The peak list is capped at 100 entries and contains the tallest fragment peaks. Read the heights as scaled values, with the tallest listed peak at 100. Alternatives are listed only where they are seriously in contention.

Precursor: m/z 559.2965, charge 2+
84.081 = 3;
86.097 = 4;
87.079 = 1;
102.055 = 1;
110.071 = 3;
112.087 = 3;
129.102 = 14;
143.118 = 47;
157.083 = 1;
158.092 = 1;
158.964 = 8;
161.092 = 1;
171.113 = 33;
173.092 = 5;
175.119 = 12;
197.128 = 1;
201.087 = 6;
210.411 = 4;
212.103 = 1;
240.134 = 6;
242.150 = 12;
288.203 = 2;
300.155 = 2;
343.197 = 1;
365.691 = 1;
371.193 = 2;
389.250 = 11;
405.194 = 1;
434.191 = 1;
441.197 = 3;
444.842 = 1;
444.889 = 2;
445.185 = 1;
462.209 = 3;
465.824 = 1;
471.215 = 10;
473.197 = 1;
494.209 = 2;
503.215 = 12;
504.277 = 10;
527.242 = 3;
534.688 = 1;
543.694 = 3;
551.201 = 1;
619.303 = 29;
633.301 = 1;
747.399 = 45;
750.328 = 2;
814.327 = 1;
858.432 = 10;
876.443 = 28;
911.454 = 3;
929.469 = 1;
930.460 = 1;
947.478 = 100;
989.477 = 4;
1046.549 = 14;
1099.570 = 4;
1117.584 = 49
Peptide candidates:
  AVAEKDDTIR (99%)
Mods: none
Chemical formula: C46H80N14O18
Mass error: +0.8 ppm
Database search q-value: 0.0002
Taxon: Candidatus Nitrosocaldus
Precursor neutral mass: 1116.578 Da
Order not fixed by the main ion series: none
Identified fragments:
84.081 → imm. K-17
86.097 → imm. L/I
102.055 → imm. E
112.087 → imm. R-17
143.118 → a(2)
158.092 → y(1)-17
171.113 → b(2)
173.092 → int. AE-28
175.119 → y(1)
201.087 → int. AE
242.150 → b(3)
288.203 → y(2)
300.155 → int. VAE
343.197 → a(4)
365.691 → y(6)-17^2+
371.193 → b(4)
389.250 → y(3)
504.277 → y(4)
619.303 → y(5)
747.399 → y(6)
858.432 → y(7)-18
876.443 → y(7)
929.469 → y(8)-18
930.460 → y(8)-17
947.478 → y(8)
1046.549 → y(9)
1117.584 → p

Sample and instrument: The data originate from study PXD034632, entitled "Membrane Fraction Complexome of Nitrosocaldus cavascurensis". The sample derives from Candidatus Nitrosocaldus cavascurensis. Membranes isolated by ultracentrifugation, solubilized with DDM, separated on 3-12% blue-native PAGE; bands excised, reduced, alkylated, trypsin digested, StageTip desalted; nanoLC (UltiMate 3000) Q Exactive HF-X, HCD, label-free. The sample: material: cell membrane fraction; medium: freshwater medium with 1 mM ammonium chloride and 1 mM pyruvate; setting: bioreactor batch culture at 68 °C, pH 7.0; extract: n-dodecyl-beta-D-maltoside solubilized membrane proteins, blue-native PAGE gel bands. Digestion of the proteins employed trypsin. These are deconvoluted peaks, so an ion of higher charge, the precursor included, can appear at its 1+ m/z.